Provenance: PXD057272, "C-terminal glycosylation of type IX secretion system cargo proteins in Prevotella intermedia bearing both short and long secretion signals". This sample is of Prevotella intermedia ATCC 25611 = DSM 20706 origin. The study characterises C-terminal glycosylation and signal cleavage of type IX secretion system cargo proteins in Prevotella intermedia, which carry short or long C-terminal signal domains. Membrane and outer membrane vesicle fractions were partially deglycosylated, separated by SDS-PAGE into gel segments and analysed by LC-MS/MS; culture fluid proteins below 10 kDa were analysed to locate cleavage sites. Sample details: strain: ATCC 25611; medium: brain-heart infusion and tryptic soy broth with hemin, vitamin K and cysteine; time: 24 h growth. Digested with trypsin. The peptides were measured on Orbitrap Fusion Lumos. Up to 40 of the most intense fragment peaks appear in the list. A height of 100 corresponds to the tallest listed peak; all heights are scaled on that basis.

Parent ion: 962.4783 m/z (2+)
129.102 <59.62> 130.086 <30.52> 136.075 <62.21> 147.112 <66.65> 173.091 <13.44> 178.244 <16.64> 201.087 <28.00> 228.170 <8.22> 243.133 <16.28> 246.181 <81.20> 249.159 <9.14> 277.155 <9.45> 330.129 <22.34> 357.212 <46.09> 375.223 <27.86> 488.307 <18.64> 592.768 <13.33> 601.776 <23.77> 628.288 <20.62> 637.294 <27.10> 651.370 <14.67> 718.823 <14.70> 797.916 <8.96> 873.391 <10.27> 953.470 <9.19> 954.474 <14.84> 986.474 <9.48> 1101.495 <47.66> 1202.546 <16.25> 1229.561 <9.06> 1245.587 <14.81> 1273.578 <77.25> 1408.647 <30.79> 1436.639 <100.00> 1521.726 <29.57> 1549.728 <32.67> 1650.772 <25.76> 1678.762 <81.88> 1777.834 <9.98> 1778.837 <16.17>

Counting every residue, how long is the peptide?
It contains 16 residues.

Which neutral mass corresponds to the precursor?
In daltons, 1922.942, from (m/z − 1.00728) × 2.

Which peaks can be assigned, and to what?
147.112 = y1 | 246.181 = y2 | 375.223 = y3 | 488.307 = y4 | 651.370 = y5 | 797.916 = y13^2 | 201.087 = b2 | 330.129 = b3 | 873.391 = b7 | 986.474 = b8 | 1101.495 = b9 | 1202.546 = b10 | 601.776 = b10^2 | 1273.578 = b11 | 637.294 = b11^2 | 1436.639 = b12 | 718.823 = b12^2 | 1549.728 = b13 | 1678.762 = b14 | 1777.834 = b15 | 129.102 = y1-H2O | 130.086 = y1-NH3 | 228.170 = y2-H2O | 357.212 = y3-H2O | 592.768 = b10-H2O^2 | 628.288 = b11-H2O^2 | 173.091 = a2 | 1245.587 = a11 | 1408.647 = a12 | 1521.726 = a13 | 1650.772 = a14 | 953.470 = precursor-H2O^2 | 243.133 = internal-EL | 249.159 = internal-YI-CO | 277.155 = internal-YI | 136.075 = imm. Y | 1778.837 = b15 isotope

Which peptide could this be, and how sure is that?
AEELC(+57.02)NRLDTAYIEVK
Confidence in the match: 99%